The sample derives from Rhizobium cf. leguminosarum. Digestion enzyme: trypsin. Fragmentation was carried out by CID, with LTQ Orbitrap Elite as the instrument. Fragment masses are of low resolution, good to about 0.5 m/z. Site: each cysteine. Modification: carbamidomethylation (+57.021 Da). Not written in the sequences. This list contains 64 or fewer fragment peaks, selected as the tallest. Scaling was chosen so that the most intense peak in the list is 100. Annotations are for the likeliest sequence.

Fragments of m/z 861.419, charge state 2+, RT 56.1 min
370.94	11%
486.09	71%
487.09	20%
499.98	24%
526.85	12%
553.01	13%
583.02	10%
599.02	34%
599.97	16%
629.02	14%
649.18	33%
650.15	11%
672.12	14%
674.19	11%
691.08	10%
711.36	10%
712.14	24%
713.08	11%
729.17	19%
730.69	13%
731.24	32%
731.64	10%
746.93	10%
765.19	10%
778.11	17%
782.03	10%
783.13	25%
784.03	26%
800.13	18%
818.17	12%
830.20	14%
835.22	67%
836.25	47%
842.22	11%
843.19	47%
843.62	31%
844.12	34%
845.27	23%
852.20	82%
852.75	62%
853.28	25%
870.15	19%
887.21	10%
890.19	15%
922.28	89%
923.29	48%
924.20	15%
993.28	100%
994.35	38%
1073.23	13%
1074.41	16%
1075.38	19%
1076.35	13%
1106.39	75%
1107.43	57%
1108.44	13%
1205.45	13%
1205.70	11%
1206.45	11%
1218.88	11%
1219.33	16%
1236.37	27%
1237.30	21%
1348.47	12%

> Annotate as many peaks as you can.
486.09: y4+ | 649.18: y5+ +Y | 778.11: y6+ +E | 835.22: y7+ +G | 922.28: y8+ +S | 993.28: y9+ +A | 1106.39: y10+ +L | 1205.45: y11+ +V | 729.17: b7+ | 800.13: b8+ +A | 887.21: b9+ +S | 1073.23: b11+ +GE | 1236.37: b12+ +Y | 370.94: b4-NH3+ | 499.98: b5-NH3+ | 599.02: b6-NH3+ | 712.14: b7-NH3+ | 783.13: b8-NH3+ | 870.15: b9-NH3+ | 1219.33: b12-NH3+ | 852.20: precursor-H2O++ | 487.09: y4+ M+1 | 599.97: b6-NH3+ M+1 | 650.15: y5+ M+1 | 713.08: b7-NH3+ M+1 | 923.29: y8+ M+1 | 994.35: y9+ M+1 | 1107.43: y10+ M+1 | 1237.30: b12+ M+1

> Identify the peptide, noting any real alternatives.
QGSDEVLASGEYPLTR
How sure: very strong

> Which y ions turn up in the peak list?
y4, y5, y6, y7, y8, y9, y10 and y11.

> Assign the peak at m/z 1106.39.
The peak at m/z 1106.39 is the ion y10+, which here means the last 10 residues (LASGEYPLTR), charge 1+.